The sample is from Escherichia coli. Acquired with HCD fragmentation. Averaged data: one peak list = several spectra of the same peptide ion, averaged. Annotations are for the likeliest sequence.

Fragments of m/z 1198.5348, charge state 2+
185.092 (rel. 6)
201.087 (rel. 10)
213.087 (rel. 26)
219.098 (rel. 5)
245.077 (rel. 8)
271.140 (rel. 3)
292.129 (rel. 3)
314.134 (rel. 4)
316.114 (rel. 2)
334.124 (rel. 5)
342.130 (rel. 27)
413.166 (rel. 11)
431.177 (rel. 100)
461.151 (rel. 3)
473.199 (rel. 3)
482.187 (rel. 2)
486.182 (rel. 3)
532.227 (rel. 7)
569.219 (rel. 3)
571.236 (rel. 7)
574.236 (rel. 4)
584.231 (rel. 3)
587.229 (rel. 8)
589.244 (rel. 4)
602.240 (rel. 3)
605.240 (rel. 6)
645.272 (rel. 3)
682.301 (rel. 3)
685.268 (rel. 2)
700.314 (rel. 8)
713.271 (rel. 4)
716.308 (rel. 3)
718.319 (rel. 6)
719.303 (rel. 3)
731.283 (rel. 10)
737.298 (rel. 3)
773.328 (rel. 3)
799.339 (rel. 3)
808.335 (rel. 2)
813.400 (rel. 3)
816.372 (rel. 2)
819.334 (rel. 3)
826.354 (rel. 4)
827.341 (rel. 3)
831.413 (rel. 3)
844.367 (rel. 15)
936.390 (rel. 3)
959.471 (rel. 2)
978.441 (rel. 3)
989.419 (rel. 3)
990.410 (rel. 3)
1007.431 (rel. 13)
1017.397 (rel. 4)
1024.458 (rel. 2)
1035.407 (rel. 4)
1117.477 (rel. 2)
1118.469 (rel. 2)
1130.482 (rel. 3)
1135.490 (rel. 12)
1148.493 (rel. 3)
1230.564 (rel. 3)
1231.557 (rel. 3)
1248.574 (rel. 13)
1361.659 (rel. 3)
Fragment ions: 219.098 (y2), 334.124 (y3), 431.177 (y4), 532.227 (y5), 589.244 (y6), 819.334 (y8), 1035.407 (y10), 1148.493 (y11), 271.140 (b3), 473.199 (b5), 602.240 (b6), 731.283 (b7), 844.367 (b8), 1007.431 (b9), 1135.490 (b10), 1248.574 (b11), 1361.659 (b12), 201.087 (y2-18), 316.114 (y3-18), 413.166 (y4-18), 571.236 (y6-18), 1017.397 (y10-18), 1130.482 (y11-18), 584.231 (b6-18), 713.271 (b7-18), 826.354 (b8-18), 827.341 (b8-17), 989.419 (b9-18), 990.410 (b9-17), 1117.477 (b10-18), 1118.469 (b10-17), 1230.564 (b11-18), 1231.557 (b11-17), 816.372 (a8), 185.092 (int. PD-28), 213.087 (int. PD), 245.077 (int. DE), 292.129 (int. YQ), 314.134 (int. TPD), 342.130 (int. PDE), 461.151 (int. SDEE)
Call: AAQSDEELYQIITDTEGTPDEA - 99%
Monoisotopic mass: 2395.0551 Da | Protein match: Nitrogen regulatory protein (ptsN, P69829) | Organism: Escherichia coli